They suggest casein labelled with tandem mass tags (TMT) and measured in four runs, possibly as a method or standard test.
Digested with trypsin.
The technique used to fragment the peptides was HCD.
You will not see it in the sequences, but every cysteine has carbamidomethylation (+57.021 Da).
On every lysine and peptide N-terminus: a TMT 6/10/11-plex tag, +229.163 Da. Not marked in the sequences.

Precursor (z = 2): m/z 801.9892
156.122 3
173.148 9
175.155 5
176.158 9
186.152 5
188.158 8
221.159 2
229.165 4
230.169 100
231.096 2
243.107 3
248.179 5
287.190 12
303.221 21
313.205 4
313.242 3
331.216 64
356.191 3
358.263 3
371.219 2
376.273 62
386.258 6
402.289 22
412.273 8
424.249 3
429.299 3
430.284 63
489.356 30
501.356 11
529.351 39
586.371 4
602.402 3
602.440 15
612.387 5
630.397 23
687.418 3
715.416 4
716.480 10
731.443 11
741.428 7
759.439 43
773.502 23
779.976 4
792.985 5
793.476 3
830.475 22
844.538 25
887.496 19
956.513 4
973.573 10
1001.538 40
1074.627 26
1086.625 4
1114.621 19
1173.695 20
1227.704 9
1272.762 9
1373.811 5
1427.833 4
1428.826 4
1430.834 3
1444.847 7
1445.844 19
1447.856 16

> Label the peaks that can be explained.
y1 +K at 376.273 | y2 +L at 489.356 | y3 +L at 602.440 | y4 +N at 716.480 | y5 +G at 773.502 | y6 +A at 844.538 | y7 +E at 973.573 | y8 +T at 1074.627 | y9 +V at 1173.695 | y10 +V at 1272.762 | b1 +T at 331.216 | b2 +V at 430.284 | b3 +V at 529.351 | b4 +T at 630.397 | b5 +E at 759.439 | b6 +A at 830.475 | b7 +G at 887.496 | b8 +N at 1001.538 | b9 +L at 1114.621 | b10 +L at 1227.704 | y1-H2O at 358.263 | b2-H2O at 412.273 | b4-H2O at 612.387 | b5-H2O at 741.428 | a1 at 303.221 | a2 at 402.289 | a3 at 501.356 | a4 at 602.402 | a5 at 731.443 | a9 at 1086.625 | precursor-H2O 2+ at 792.985 | precursor-NH3 2+ at 793.476 | TE internal at 231.096 | AGN internal at 243.107 | AGNL internal at 356.191 | tag ion at 230.169

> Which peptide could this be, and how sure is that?
1. TVVTEAGNLLK (prob. 99%)

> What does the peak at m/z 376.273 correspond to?
The identity of the m/z 376.273 peak is y1: the last residue (K), charge 1+.

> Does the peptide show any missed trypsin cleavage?
Missed cleavages: none.

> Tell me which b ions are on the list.
b1, b2, b3, b4, b5, b6, b7, b8, b9 and b10.